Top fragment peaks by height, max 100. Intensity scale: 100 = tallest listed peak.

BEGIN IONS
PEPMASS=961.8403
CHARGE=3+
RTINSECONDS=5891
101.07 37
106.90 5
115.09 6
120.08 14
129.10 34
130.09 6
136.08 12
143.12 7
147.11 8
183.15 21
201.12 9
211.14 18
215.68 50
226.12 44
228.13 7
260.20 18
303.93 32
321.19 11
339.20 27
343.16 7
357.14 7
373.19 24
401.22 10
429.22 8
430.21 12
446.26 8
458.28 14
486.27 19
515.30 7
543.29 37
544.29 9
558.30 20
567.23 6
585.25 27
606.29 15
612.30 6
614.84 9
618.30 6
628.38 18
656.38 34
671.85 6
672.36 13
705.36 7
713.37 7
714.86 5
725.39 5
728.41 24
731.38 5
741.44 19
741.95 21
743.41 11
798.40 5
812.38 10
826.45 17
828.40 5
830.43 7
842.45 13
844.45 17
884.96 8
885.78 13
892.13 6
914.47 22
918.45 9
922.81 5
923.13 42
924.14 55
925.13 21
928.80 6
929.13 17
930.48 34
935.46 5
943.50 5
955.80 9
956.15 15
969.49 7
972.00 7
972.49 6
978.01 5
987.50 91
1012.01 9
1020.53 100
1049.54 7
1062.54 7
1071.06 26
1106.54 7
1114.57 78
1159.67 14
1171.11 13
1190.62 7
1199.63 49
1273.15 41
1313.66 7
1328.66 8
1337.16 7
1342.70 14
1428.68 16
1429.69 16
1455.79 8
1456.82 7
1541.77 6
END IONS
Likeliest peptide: LPQFGISTPGSDLDINIKGPQVC(+57.02)GELK (0.99)
Chemical formula: C127H207N33O41S | Calculated mass: 2882.4848 Da | Bond coverage: 23 of 26 | From protein: AHNAK nucleoprotein (Ahnak, E9Q616) | Protein positions: 5188-5214 | Residues whose order the peaks leave open: S11-D12, P20-Q21, G24-E25
Assigned peaks: 101.07 (Q immonium) | 120.08 (F immonium) | 129.10 (y1-18) | 130.09 (y1-17) | 147.11 (y1) | 183.15 (a2) | 201.12 (IS internal) | 211.14 (b2) | 226.12 (PQ internal) | 228.13 (IN internal) | 260.20 (y2) | 321.19 (b3-18) | 339.20 (b3) | 343.16 (DIN internal) | 357.14 (PGSD internal) | 373.19 (PQF internal) | 430.21 (PQFG internal) | 446.26 (y4) | 458.28 (a4) | 486.27 (b4) | 515.30 (a5) | 543.29 (b5) | 558.30 (y10^2) | 585.25 (PGSDLD internal) | 606.29 (y5) | 614.84 (y11^2) | 628.38 (a6) | 656.38 (b6) | 671.85 (y12^2) | 705.36 (y6) | 725.39 (b7-18) | 728.41 (y13^2) | 743.41 (b7) | 826.45 (b8-18) | 842.45 (y15^2) | 844.45 (b8) | 924.14 (y26^3) | 930.48 (y8) | 943.50 (y17^2) | 956.15 (parent-17^3) | 969.49 (y9-18) | 972.00 (y18^2) | 987.50 (y9) | 1012.01 (y19-17^2) | 1020.53 (y19^2) | 1062.54 (y20-17^2) | 1071.06 (y20^2) | 1114.57 (y21^2) | 1171.11 (y22^2) | 1190.62 (y23-18^2) | 1199.63 (y23^2) | 1273.15 (y24^2) | 1313.66 (b13) | 1328.66 (y25-17^2) | 1337.16 (y25^2) | 1342.70 (y12) | 1428.68 (b14) | 1429.69 (b14 iso1) | 1455.79 (y13) | 1541.77 (b15)

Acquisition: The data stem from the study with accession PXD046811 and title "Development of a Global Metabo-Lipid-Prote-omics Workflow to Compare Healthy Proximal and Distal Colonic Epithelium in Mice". The sample material stems from Mus musculus. Conditions of this sample: genotype: wild type; health: healthy. The sample was digested using trypsin. The instrument was Q Exactive HF-X, and the fragmentation method was HCD.